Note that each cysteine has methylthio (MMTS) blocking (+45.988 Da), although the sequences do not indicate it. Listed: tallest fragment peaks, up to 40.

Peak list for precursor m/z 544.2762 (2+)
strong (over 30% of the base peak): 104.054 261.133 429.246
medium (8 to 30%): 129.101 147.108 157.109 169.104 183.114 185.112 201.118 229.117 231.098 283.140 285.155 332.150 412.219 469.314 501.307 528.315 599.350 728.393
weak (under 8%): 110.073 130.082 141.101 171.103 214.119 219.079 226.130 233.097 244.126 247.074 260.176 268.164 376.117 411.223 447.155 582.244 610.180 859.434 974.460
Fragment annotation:
  104.054 immonium M
  129.101 y1-H2O
  219.079 int(DM-CO)
  229.117 b2
  244.126 y2-NH3
  247.074 int(DM)
  268.164 int(AVP)
  283.140 int(PAN)
  376.117 int(DME)
  412.219 y4-NH3
  429.246 y4
  447.155 int(DMEA)
  528.315 y5
  599.350 y6
  728.393 y7
  859.434 y8
  974.460 y9
Matches:
- LDMEAVPANK (prob. 0.99)
Calculated monoisotopic mass: 1086.5379 Da | Mass error: -0.1 ppm | Share of listed intensity explained: 53% | Order taken from the database: P7-K10

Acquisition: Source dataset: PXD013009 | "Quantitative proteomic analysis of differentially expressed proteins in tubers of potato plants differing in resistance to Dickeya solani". Sample from Solanum tuberosum. Lyophilized tuber tissue solubilized in ammonium bicarbonate/SDS, acetone precipitated, Lys-C and trypsin digested; nanoACQUITY BEH C18 nano-LC (5-35% acetonitrile, 180 min) coupled to Q Exactive, data-dependent MS/MS. Conditions of this sample: material: tuber tissue. Digestion enzyme: trypsin. For these measurements the instrument was Q Exactive.